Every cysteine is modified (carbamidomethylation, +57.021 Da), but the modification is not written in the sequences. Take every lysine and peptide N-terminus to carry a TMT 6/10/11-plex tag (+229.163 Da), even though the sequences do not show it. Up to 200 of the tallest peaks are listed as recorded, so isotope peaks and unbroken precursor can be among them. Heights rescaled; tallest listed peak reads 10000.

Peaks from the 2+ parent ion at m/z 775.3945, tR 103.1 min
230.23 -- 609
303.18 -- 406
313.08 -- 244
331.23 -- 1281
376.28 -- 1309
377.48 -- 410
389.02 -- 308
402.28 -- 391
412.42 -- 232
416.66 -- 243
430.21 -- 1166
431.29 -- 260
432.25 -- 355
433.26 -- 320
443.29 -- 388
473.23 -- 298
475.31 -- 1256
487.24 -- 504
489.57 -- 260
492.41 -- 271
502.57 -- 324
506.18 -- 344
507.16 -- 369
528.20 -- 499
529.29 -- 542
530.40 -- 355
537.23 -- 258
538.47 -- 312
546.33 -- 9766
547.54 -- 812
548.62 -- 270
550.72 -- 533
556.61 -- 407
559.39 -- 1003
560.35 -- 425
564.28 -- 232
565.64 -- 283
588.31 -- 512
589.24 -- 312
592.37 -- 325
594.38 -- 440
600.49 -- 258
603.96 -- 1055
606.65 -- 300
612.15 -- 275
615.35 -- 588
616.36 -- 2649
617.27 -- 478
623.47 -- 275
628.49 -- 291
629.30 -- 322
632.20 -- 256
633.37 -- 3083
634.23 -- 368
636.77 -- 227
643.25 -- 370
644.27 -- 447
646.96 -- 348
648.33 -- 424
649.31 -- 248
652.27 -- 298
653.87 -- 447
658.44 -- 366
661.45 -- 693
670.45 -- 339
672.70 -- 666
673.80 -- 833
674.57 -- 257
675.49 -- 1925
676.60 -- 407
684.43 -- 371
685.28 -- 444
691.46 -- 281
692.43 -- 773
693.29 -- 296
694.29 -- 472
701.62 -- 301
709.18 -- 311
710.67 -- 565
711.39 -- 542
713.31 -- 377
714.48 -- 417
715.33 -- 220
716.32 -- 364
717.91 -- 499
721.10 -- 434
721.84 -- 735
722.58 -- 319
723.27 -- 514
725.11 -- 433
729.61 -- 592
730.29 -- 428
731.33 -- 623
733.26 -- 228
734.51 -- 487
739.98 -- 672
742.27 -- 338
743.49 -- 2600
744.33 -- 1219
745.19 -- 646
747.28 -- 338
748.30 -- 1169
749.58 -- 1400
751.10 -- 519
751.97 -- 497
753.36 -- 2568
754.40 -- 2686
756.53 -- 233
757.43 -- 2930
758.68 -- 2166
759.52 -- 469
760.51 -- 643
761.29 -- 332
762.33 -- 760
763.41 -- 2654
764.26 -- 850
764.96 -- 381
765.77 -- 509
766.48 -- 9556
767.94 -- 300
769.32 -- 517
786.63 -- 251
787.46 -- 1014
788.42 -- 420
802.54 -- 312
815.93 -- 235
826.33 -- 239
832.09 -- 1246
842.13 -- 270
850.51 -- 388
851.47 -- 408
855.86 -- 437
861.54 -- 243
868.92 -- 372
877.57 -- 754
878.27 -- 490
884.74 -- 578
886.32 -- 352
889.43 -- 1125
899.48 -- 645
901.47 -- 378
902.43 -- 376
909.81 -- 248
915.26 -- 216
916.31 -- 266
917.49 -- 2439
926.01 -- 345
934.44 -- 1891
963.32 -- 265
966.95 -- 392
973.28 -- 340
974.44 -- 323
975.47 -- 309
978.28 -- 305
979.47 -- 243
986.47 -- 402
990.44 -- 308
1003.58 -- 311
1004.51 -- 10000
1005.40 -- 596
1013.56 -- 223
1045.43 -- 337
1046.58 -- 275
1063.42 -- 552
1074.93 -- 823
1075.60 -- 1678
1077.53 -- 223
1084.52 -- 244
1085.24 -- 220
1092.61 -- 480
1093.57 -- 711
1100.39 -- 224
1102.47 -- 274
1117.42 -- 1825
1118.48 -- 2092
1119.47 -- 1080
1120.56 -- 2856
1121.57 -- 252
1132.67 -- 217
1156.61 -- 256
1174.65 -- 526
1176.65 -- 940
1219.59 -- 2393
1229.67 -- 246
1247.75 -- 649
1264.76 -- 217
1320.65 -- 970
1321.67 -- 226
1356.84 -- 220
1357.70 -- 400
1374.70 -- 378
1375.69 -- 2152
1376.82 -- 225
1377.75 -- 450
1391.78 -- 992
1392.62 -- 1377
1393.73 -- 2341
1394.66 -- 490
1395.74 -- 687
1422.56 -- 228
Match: TVGECLDATAQR
Match confidence: confident
Monoisotopic mass: 1548.7769 Da | Mass error: -1.6 ppm | Bonds covered: 9 of 11 | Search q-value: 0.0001 | Observed mass: 1548.774 Da | Order not fixed by the main ion series: C5-L6, A10-Q11
Peaks accounted for: y_4 475.31, y_5 546.33, y_8 934.44, y_10 1120.56, y_11 1219.59, b_1 331.23, b_2 430.21, b_3 487.24, b_4 616.36, b_6 889.43, b_7 1004.51, b_8 1075.60, b_9 1176.65, b_11 1375.69, y_7-NH3 757.43, y_8-NH3 917.49, y_10-H2O 1102.47, b_7-H2O 986.47, b_10-H2O 1229.67, b_11-H2O 1357.70, a_2 402.28, prec-H2O^2 766.48, b_2 iso1 431.29, b_4 iso1 617.27, b_7 iso1 1005.40, y_10 iso1 1121.57, b_11 iso1 1376.82

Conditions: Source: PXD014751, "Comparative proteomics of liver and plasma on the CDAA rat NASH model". The material is from Rattus norvegicus. Liver homogenised, or plasma depleted of six abundant proteins; SDS denaturation, TCEP/iodoacetamide, acetone precipitation, trypsin/LysC digest, TMT labelling, high-pH reversed-phase fractionation into 8 fractions; nanoLC C18 75 cm, Orbitrap Fusion Lumos SPS-MS3. Sample conditions: strain: Han Wistar (RjHan:WI); time: 12 weeks on diet; diet: CDAA and CSAA animals mixed in one TMT plex. The proteins had been digested by trypsin. Instrument: Orbitrap Fusion Lumos (fragmentation by CID). Low-resolution MS/MS; allow 0.5 m/z on fragment masses.